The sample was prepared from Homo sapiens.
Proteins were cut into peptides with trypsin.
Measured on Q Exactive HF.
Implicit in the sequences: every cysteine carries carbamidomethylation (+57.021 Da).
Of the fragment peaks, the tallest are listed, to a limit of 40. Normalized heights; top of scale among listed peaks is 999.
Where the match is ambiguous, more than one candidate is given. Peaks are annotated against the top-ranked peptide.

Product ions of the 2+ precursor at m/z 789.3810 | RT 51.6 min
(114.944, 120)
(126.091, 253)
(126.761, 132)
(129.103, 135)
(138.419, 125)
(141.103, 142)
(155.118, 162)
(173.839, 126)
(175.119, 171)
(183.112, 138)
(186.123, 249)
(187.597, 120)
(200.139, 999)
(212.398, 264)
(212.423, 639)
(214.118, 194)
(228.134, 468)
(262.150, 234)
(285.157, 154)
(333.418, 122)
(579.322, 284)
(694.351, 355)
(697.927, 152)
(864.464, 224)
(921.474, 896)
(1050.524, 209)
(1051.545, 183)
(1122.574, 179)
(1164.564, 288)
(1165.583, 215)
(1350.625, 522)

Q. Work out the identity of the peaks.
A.
126.091: immonium K(ac)-NH3
175.119: y1
200.139: a2
228.134: b2
262.150: y2
285.157: b3
579.322: y4
694.351: y5
864.464: y7
921.474: y8
1050.524: y9
1164.564: y10
1350.625: y12

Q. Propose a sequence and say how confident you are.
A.
1. NIGENEGGIDK(+42.01)FSR - almost certain, 99%

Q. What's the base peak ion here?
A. m/z 200.139 = a2; the first 2 residues (NI), charge 1+, minus CO.

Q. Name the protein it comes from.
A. 1,4-alpha-glucan-branching enzyme (GBE1, Q04446), residues 58 to 71.

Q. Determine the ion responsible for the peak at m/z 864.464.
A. The peak at m/z 864.464 is assigned to y7, which represents the last 7 residues (GIDKFSR), charge 1+.

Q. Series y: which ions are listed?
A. y1, y2, y4, y5, y7, y8, y9, y10 and y12.